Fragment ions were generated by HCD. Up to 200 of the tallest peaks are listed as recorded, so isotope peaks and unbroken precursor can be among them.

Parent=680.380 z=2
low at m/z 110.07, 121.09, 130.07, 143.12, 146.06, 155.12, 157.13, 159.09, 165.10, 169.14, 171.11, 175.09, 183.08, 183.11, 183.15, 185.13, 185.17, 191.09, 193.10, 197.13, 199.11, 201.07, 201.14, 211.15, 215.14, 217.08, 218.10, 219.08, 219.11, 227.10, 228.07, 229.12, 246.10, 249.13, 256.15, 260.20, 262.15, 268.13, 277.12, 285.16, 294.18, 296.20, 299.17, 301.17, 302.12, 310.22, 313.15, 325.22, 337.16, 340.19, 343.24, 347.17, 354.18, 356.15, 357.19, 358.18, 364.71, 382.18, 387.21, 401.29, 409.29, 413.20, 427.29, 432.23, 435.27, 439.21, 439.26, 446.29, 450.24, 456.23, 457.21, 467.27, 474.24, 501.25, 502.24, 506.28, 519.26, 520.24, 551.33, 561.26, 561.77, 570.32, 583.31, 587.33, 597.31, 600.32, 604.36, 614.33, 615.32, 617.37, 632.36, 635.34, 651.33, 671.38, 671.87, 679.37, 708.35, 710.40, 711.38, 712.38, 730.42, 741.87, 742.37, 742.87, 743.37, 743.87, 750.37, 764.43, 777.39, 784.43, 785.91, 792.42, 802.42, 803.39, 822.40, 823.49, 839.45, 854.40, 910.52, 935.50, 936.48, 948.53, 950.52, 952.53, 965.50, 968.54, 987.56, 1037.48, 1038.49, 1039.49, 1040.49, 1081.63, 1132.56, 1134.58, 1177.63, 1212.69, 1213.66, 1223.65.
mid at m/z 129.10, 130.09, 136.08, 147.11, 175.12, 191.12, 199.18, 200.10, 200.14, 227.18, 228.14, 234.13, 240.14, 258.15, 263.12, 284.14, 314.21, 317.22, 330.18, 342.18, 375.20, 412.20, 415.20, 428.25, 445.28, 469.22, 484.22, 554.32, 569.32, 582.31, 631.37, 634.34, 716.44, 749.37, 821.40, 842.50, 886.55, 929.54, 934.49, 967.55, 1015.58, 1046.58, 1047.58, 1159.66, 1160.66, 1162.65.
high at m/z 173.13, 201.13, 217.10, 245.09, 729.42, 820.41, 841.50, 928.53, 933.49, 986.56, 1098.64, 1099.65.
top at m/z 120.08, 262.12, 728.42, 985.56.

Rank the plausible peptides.
FNLGSLPWQGLK
Chance of being right: 0.99
Other contenders: n/a

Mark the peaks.
120.08 Imm-F; 121.09 Imm-F isotope; 129.10 y1-H2O+; 130.09 y1-NH3+; 143.12 LG-CO internal; 147.11 y1+; 159.09 Imm-W; 171.11 LG internal; 173.13 SL-CO internal; 183.11 SL-H2O internal; 183.15 LP-CO internal; 200.14 NL-CO internal; 201.13 SL internal; 201.14 NL-CO internal isotope; 211.15 LP internal; 228.14 NL internal; 234.13 a2+; 240.14 LGS-H2O internal; 245.09 b2-NH3+; 246.10 b2-NH3+ isotope; 256.15 PW-CO internal; 258.15 LGS internal; 260.20 y2+; 262.12 b2+; 263.12 b2+ isotope; 284.14 PW internal; 285.16 NLG internal; 299.17 QGL internal; 317.22 y3+; 357.19 b3-H2O+; 358.18 b3-NH3+; 364.71 y6++; 375.20 b3+; 412.20 PWQ internal; 413.20 PWQ internal isotope; 415.20 b4-NH3+; 428.25 y4-NH3+; 432.23 b4+; 445.28 y4+; 446.29 y4+ isotope; 469.22 PWQG internal; 501.25 b5-H2O+; 502.24 b5-NH3+; 519.26 b5+; 582.31 PWQGL internal; 583.31 PWQGL internal isotope; 614.33 b6-H2O+; 615.32 b6-NH3+; 631.37 y5+; 671.38 prec-H2O++; 671.87 prec-NH3++; 711.38 b7-H2O+; 712.38 b7-H2O+ isotope; 728.42 y6+; 729.42 y6+ isotope; 730.42 y6+ 2nd isotope; 841.50 y7+; 842.50 y7+ isotope; 910.52 y8-H2O+; 928.53 y8+; 929.54 y8+ isotope; 967.55 y9-H2O+; 985.56 y9+; 986.56 y9+ isotope; 987.56 y9+ 2nd isotope; 1098.64 y10+; 1099.65 y10+ isotope; 1212.69 y11+; 1213.66 b11+

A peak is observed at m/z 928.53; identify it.
The peak at m/z 928.53 is the ion y8+, which here means the last 8 residues (SLPWQGLK), charge 1+.

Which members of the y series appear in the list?
y1, y2, y3, y4, y5, y6, y7, y8, y9, y10 and y11.

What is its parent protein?
Casein kinase I isoform delta (CSNK1D, P48730), residues 206 to 217 (other genes whose proteins hold it: 1).